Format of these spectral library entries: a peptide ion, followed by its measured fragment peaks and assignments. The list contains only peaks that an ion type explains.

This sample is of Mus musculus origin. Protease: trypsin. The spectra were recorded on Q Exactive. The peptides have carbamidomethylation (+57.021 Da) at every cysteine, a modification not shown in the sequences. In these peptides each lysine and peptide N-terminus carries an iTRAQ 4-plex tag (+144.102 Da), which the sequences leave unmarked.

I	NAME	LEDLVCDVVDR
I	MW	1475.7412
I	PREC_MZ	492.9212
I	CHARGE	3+
M/Z|norm. int.|ion
102.055|51|E immonium
133.043|160|C(cam) immonium
145.108|228|whole tag
158.092|67|y1-NH3
175.119|386|y1
230.199|43|a1
258.194|79|b1
273.119|74|y2-NH3
290.145|49|y2
375.134|80|int(VCD)
387.235|43|b2
389.214|229|y3
488.283|308|y4
502.264|999|b3
587.350|58|a4
603.311|259|y5
615.348|438|b4
714.418|54|b5
763.340|376|y6
862.408|41|y7
Probability correct: 99%

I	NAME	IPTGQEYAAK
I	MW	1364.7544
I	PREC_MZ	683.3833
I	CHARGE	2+
M/Z|norm. int.|ion
136.076|290|Y immonium
145.109|999|whole tag
158.092|35|int(GQ-CO)
171.113|116|int(PT-CO)
186.087|41|int(GQ)
199.107|96|int(PT)
230.198|234|a1
238.119|39|int(PTG-H2O)
256.129|53|int(PTG)
258.108|36|int(QE)
258.193|241|b1
287.135|51|int(TGQ)
291.215|578|y1
315.129|61|int(GQE)
362.252|449|y2
384.187|163|int(PTGQ)
433.289|378|y3
513.229|129|int(PTGQE)
554.792|69|y9^2+
596.352|408|y4
676.292|89|int(PTGQEY)
707.385|62|y5-H2O
725.396|200|y5
770.416|36|b6
853.453|59|y6
910.474|251|y7
993.507|34|y8-H2O
1011.520|170|y8
1090.564|55|y9-H2O
1108.575|798|y9
Probability correct: 99%